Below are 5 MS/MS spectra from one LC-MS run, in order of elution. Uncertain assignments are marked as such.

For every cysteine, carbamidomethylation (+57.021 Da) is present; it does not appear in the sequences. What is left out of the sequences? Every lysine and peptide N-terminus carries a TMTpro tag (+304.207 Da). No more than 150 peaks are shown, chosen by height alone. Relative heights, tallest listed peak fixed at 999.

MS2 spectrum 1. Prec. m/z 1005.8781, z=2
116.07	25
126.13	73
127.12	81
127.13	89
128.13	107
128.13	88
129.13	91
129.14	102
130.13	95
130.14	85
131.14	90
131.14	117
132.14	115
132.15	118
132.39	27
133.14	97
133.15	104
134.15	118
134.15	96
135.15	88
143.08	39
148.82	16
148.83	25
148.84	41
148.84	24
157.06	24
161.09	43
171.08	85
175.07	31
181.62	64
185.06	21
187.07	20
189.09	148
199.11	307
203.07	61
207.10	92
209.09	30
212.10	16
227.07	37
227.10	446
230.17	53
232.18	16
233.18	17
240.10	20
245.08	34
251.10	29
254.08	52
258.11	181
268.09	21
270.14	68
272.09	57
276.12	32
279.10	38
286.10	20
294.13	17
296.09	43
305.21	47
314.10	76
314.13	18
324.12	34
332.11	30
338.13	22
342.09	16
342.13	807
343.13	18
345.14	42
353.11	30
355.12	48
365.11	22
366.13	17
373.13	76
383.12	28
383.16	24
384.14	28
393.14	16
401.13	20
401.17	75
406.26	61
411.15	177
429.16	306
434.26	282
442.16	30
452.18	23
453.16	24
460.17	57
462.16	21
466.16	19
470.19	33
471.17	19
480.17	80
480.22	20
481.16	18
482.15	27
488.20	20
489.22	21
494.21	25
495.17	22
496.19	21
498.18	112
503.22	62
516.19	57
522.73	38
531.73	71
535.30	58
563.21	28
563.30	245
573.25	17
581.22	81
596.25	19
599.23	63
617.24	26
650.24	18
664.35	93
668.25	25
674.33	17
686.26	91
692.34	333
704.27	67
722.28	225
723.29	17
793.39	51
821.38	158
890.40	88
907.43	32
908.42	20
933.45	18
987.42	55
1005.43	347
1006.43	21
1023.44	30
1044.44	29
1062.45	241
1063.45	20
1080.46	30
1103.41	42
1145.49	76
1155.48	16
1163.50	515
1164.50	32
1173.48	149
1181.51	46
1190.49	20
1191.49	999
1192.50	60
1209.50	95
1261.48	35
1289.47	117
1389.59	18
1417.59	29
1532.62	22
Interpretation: EEEES(+79.97)DGEPEDSSTS, 0.99
Interpreted peaks:
* 126.13 = tag reporter
* 127.12 = tag reporter
* 127.13 = tag reporter
* 128.13 = tag reporter
* 128.13 = tag reporter
* 129.13 = tag reporter
* 129.14 = tag reporter
* 130.13 = tag reporter
* 130.14 = tag reporter
* 131.14 = tag reporter
* 131.14 = tag reporter
* 132.14 = tag reporter
* 132.15 = tag reporter
* 133.14 = tag reporter
* 133.15 = tag reporter
* 134.15 = tag reporter
* 134.15 = tag reporter
* 135.15 = tag reporter
* 189.09 = y2-18
* 207.10 = y2
* 276.12 = y3-18
* 294.13 = y3
* 305.21 = intact tag
* 314.10 = int EDS-18
* 324.12 = int PED-18
* 332.11 = int EDS
* 342.13 = int PED
* 343.13 = int PED M+1
* 406.26 = a1
* 429.16 = int PEDS
* 434.26 = b1
* 471.17 = int EPED
* 496.19 = y5
* 516.19 = int PEDSS
* 535.30 = a2
* 563.30 = b2
* 617.24 = int PEDSST
* 664.35 = a3
* 674.33 = b3-18
* 692.34 = b3
* 704.27 = y7-18
* 722.28 = y7
* 723.29 = y7 M+1
* 793.39 = a4
* 821.38 = b4
* 890.40 = b5-98
* 1062.45 = b7-98
* 1063.45 = b7-98 M+1
* 1103.41 = b6
* 1191.49 = b8-98
* 1192.50 = b8-98 M+1
* 1261.48 = a8
* 1289.47 = b8
* 1417.59 = b10-98
* 1532.62 = b11-98

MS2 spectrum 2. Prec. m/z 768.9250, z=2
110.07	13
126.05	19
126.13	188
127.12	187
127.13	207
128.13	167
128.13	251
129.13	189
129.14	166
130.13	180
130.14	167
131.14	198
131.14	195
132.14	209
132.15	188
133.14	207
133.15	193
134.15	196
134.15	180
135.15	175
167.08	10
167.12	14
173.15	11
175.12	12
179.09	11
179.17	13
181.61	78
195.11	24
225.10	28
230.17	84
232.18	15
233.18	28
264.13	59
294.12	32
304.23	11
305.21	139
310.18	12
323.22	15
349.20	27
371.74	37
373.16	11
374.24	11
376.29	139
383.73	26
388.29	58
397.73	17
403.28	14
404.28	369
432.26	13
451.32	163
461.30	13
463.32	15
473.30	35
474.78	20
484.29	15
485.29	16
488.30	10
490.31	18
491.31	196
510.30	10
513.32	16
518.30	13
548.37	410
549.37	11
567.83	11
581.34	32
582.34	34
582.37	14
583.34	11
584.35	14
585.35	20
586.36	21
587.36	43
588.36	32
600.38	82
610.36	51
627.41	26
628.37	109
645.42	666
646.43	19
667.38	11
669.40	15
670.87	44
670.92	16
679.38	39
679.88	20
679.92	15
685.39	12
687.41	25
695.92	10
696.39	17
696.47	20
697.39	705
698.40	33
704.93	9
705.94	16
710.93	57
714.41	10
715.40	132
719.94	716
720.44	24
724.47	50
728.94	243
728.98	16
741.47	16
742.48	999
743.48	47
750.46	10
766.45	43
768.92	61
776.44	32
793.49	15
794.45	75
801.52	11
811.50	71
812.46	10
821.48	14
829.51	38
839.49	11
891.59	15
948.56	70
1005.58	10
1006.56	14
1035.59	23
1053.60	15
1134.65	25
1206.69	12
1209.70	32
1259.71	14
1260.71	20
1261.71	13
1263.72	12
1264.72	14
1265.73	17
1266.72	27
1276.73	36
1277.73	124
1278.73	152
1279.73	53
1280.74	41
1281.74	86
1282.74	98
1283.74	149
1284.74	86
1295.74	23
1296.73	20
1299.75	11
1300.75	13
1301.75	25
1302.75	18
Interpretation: VSHS(+79.97)PPPK, 0.99
Interpreted peaks:
* 110.07 = imm H
* 126.13 = tag reporter
* 127.12 = tag reporter
* 127.13 = tag reporter
* 128.13 = tag reporter
* 128.13 = tag reporter
* 129.13 = tag reporter
* 129.14 = tag reporter
* 130.13 = tag reporter
* 130.14 = tag reporter
* 131.14 = tag reporter
* 131.14 = tag reporter
* 132.14 = tag reporter
* 132.15 = tag reporter
* 133.14 = tag reporter
* 133.15 = tag reporter
* 134.15 = tag reporter
* 134.15 = tag reporter
* 135.15 = tag reporter
* 167.12 = int PP-28
* 195.11 = int PP
* 225.10 = int SH
* 305.21 = intact tag
* 349.20 = b4-98(2+)
* 371.74 = y4(2+)
* 376.29 = a1
* 397.73 = b5-98(2+)
* 404.28 = b1
* 451.32 = y1
* 463.32 = a2
* 473.30 = b2-18
* 474.78 = y6-98(2+)
* 491.31 = b2
* 518.30 = y7-98(2+)
* 548.37 = y2
* 549.37 = y2 M+1
* 600.38 = a3
* 610.36 = b3-18
* 627.41 = y3-18
* 628.37 = b3
* 645.42 = y3
* 646.43 = y3 M+1
* 697.39 = b4-98
* 698.40 = b4-98 M+1
* 719.94 = precursor-98(2+)
* 720.44 = precursor-98(2+) M+1
* 724.47 = y4-18
* 742.48 = y4
* 743.48 = y4 M+1
* 768.92 = precursor(2+)
* 794.45 = b5-98
* 811.50 = y5-98
* 948.56 = y6-98
* 1035.59 = y7-98

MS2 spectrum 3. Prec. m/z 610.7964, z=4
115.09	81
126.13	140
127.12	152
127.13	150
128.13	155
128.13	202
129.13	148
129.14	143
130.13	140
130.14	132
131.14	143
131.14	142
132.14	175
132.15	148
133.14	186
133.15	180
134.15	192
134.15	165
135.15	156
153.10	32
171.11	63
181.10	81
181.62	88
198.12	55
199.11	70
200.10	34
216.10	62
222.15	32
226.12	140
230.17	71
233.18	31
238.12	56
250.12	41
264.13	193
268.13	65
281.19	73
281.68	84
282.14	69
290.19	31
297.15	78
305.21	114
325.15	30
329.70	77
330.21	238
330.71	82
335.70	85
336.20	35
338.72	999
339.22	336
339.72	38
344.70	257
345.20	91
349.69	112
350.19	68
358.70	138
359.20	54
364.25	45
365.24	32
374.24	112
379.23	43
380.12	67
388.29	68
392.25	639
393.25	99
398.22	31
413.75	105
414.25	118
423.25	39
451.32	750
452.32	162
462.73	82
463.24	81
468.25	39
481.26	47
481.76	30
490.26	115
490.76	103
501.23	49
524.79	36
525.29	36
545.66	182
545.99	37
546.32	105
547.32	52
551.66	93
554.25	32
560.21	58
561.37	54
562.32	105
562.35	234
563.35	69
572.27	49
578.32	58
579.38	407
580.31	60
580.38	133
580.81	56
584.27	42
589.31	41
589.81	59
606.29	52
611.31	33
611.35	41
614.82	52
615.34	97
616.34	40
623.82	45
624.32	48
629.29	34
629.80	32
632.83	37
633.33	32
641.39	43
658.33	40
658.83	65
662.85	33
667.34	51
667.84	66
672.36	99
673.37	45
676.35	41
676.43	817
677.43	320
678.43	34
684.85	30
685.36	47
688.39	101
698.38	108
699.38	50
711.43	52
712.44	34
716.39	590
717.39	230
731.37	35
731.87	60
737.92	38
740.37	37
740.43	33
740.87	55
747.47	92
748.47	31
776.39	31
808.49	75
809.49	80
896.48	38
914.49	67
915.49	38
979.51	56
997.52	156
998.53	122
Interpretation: SPGST(+79.97)PTT(+79.97)PTSSQAPQK, 0.35; or SPGS(+79.97)TPTT(+79.97)PTSSQAPQK, 0.35; or SPGS(+79.97)TPTTPTS(+79.97)SQAPQK, 0.05; or SPGS(+79.97)TPTTPT(+79.97)SSQAPQK, 0.05; or none of these, 0.20
Same sequence; the site is what is uncertain.
Interpreted peaks for the first candidate:
* 126.13 = tag reporter
* 127.12 = tag reporter
* 127.13 = tag reporter
* 128.13 = tag reporter
* 128.13 = tag reporter
* 129.13 = tag reporter
* 129.14 = tag reporter
* 130.13 = tag reporter
* 130.14 = tag reporter
* 131.14 = tag reporter
* 131.14 = tag reporter
* 132.14 = tag reporter
* 132.15 = tag reporter
* 133.14 = tag reporter
* 133.15 = tag reporter
* 134.15 = tag reporter
* 134.15 = tag reporter
* 135.15 = tag reporter
* 171.11 = int PT-28
* 181.10 = int PT-18
* 198.12 = int PQ-28
* 199.11 = int PT
* 200.10 = int QA
* 216.10 = int SQ
* 226.12 = int PQ
* 281.68 = y2-17(2+)
* 290.19 = y2(2+)
* 297.15 = int QAP
* 305.21 = intact tag
* 330.21 = y3-17(2+)
* 330.71 = y3-17(2+) M+1
* 338.72 = y3(2+)
* 339.22 = y3(2+) M+1
* 339.72 = y3(2+) M+2
* 364.25 = a1
* 374.24 = y4(2+)
* 380.12 = int T(+79.97)PT
* 392.25 = b1
* 393.25 = b1 M+1
* 451.32 = y1
* 452.32 = y1 M+1
* 501.23 = int PTSSQ
* 546.32 = b3
* 561.37 = y2-18
* 562.35 = y2-17
* 563.35 = y2-17 M+1
* 572.27 = int PTSSQA
* 579.38 = y2
* 580.38 = y2 M+1
* 615.34 = b4-18
* 616.34 = b4-18 M+1
* 676.43 = y3
* 677.43 = y3 M+1
* 678.43 = y3 M+2
* 716.39 = b5-98
* 717.39 = b5-98 M+1
* 747.47 = y4
* 748.47 = y4 M+1
* 914.49 = b7-98
* 915.49 = b7-98 M+1

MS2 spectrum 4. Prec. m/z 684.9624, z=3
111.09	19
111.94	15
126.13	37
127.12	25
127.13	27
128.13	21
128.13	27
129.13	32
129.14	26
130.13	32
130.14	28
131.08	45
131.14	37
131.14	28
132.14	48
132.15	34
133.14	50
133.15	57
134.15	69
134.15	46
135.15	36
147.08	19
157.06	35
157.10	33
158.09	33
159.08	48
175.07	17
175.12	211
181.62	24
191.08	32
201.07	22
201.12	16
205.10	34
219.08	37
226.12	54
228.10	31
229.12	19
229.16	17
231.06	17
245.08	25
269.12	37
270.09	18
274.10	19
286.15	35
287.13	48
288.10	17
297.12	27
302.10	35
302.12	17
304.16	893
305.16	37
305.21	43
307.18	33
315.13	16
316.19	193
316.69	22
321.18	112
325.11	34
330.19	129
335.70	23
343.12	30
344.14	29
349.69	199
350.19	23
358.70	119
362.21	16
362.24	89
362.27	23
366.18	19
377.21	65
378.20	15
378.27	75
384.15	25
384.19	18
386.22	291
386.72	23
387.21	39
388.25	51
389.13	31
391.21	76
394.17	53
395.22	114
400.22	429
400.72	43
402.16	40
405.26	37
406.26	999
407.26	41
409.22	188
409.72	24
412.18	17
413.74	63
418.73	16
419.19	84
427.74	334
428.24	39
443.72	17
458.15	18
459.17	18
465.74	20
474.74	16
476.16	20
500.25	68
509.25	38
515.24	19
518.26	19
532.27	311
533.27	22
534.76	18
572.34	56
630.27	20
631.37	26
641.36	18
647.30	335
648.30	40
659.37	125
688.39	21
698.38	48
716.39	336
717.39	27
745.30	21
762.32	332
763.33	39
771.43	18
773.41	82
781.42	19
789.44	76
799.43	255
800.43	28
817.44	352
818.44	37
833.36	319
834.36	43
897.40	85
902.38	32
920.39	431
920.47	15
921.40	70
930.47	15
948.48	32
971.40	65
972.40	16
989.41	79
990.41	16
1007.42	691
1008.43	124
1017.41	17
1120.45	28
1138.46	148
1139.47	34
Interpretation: TPS(+79.97)SGTMSSADDLDER, 0.70; or TPSS(+79.97)GTMSSADDLDER, 0.25
Same sequence; the site is what is uncertain.
Interpreted peaks for the first candidate:
* 126.13 = tag reporter
* 127.12 = tag reporter
* 127.13 = tag reporter
* 128.13 = tag reporter
* 128.13 = tag reporter
* 129.13 = tag reporter
* 129.14 = tag reporter
* 130.13 = tag reporter
* 130.14 = tag reporter
* 131.08 = int GT-28
* 131.14 = tag reporter
* 131.14 = tag reporter
* 132.14 = tag reporter
* 132.15 = tag reporter
* 133.14 = tag reporter
* 133.15 = tag reporter
* 134.15 = tag reporter
* 134.15 = tag reporter
* 135.15 = tag reporter
* 147.08 = int SS-28
* 157.06 = int SS-18
* 158.09 = y1-17
* 159.08 = int GT
* 175.07 = int SS
* 175.12 = y1
* 191.08 = int MS-28
* 201.07 = int MS-18
* 201.12 = int DL-28
* 219.08 = int MS
* 229.12 = int DL
* 231.06 = int DD
* 245.08 = int DE
* 274.10 = int SAD
* 286.15 = y2-18
* 287.13 = y2-17
* 302.10 = int ADD
* 304.16 = y2
* 305.16 = y2 M+1
* 305.21 = intact tag
* 344.14 = int DDL
* 378.27 = a1
* 389.13 = int SADD
* 402.16 = y3-17
* 406.26 = b1
* 407.26 = b1 M+1
* 419.19 = y3
* 459.17 = int DDLD
* 515.24 = y4-17
* 532.27 = y4
* 533.27 = y4 M+1
* 572.34 = b3-98
* 630.27 = y5-17
* 647.30 = y5
* 648.30 = y5 M+1
* 659.37 = b4-98
* 716.39 = b5-98
* 717.39 = b5-98 M+1
* 745.30 = y6-17
* 762.32 = y6
* 763.33 = y6 M+1
* 817.44 = b6-98
* 818.44 = b6-98 M+1
* 833.36 = y7
* 834.36 = y7 M+1
* 897.40 = b6-18
* 902.38 = y8-18
* 920.39 = y8
* 921.40 = y8 M+1
* 948.48 = b7-98
* 989.41 = y9-18
* 990.41 = y9-18 M+1
* 1007.42 = y9
* 1008.43 = y9 M+1
* 1120.45 = y10-18
* 1138.46 = y10
* 1139.47 = y10 M+1

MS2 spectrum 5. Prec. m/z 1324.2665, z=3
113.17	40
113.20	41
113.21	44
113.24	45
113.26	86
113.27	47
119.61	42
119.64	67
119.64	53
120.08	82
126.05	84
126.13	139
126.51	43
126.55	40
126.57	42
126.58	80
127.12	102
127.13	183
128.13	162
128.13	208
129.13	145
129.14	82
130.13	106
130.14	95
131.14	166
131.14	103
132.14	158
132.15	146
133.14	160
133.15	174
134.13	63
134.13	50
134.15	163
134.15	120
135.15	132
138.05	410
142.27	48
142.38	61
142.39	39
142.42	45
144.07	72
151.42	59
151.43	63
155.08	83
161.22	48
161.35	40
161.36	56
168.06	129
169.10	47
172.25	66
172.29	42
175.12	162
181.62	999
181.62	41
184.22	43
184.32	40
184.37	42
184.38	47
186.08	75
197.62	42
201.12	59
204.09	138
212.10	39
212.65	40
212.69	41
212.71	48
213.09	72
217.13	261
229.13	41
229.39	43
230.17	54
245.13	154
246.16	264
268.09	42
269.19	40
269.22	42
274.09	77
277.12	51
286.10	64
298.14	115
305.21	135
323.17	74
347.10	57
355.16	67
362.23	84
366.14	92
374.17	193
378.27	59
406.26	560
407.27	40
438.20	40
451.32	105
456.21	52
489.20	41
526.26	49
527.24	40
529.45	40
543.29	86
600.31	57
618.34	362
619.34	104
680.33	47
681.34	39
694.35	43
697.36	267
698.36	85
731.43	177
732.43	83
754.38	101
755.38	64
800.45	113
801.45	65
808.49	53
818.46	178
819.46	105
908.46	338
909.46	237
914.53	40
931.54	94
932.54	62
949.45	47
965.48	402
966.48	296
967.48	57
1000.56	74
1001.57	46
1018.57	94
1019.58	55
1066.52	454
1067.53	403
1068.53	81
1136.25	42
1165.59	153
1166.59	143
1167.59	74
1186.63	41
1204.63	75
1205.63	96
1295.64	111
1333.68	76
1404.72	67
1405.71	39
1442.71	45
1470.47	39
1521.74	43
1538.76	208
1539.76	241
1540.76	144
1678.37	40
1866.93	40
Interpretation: TPDLSLSADEAGLS(+79.97)DTECADPFEVTGPGGPGPAEAR, 0.70; or TPDLSLSADEAGLSDT(+79.97)ECADPFEVTGPGGPGPAEAR, 0.30
Same sequence; the site is what is uncertain.
Interpreted peaks for the first candidate:
* 120.08 = imm F
* 126.13 = tag reporter
* 127.12 = tag reporter
* 127.13 = tag reporter
* 128.13 = tag reporter
* 128.13 = tag reporter
* 129.13 = tag reporter
* 129.14 = tag reporter
* 130.13 = tag reporter
* 130.14 = tag reporter
* 131.14 = tag reporter
* 131.14 = tag reporter
* 132.14 = tag reporter
* 132.15 = tag reporter
* 133.14 = tag reporter
* 133.15 = tag reporter
* 134.15 = tag reporter
* 134.15 = tag reporter
* 135.15 = tag reporter
* 155.08 = int GP
* 169.10 = int PA
* 175.12 = y1
* 201.12 = int LS
* 212.10 = int GPG
* 213.09 = int PD
* 217.13 = int PF-28
* 229.13 = y2-17
* 245.13 = int PF
* 246.16 = y2
* 277.12 = int FE
* 298.14 = int PAE
* 305.21 = intact tag
* 323.17 = int PGPA
* 347.10 = int CAD
* 355.16 = int GPAE
* 374.17 = int PFE
* 378.27 = a1
* 406.26 = b1
* 407.27 = b1 M+1
* 489.20 = int DPFE
* 526.26 = y5-17
* 543.29 = y5
* 600.31 = y6
* 618.34 = b3
* 619.34 = b3 M+1
* 680.33 = y7-17
* 681.34 = y7-17 M+1
* 697.36 = y7
* 698.36 = y7 M+1
* 731.43 = b4
* 732.43 = b4 M+1
* 754.38 = y8
* 755.38 = y8 M+1
* 800.45 = b5-18
* 801.45 = b5-18 M+1
* 818.46 = b5
* 819.46 = b5 M+1
* 908.46 = y10
* 909.46 = y10 M+1
* 931.54 = b6
* 932.54 = b6 M+1
* 965.48 = y11
* 966.48 = y11 M+1
* 967.48 = y11 M+2
* 1000.56 = b7-18
* 1001.57 = b7-18 M+1
* 1018.57 = b7
* 1019.58 = b7 M+1
* 1066.52 = y12
* 1067.53 = y12 M+1
* 1068.53 = y12 M+2
* 1165.59 = y13
* 1166.59 = y13 M+1
* 1167.59 = y13 M+2
* 1186.63 = b9-18
* 1204.63 = b9
* 1205.63 = b9 M+1
* 1333.68 = b10
* 1404.72 = b11
* 1405.71 = b11 M+1
* 1538.76 = y16
* 1539.76 = y16 M+1
* 1540.76 = y16 M+2

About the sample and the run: The sample was prepared from Homo sapiens. The study asks how inhibition of Aurora kinase B with barasertib changes protein phosphorylation in wild-type and Cdh1 mutant RPE1 cells. Conditions were multiplexed with TMT16 labelling, and phosphopeptides were enriched and analysed; both runs hold the pooled labelled mix. The sample: strain: RPE1; material: cells; tmt mix: wild type and Cdh1 mutant, barasertib and untreated. Peptides were generated by digestion with trypsin. Fragmentation by HCD; spectra measured on Orbitrap Eclipse.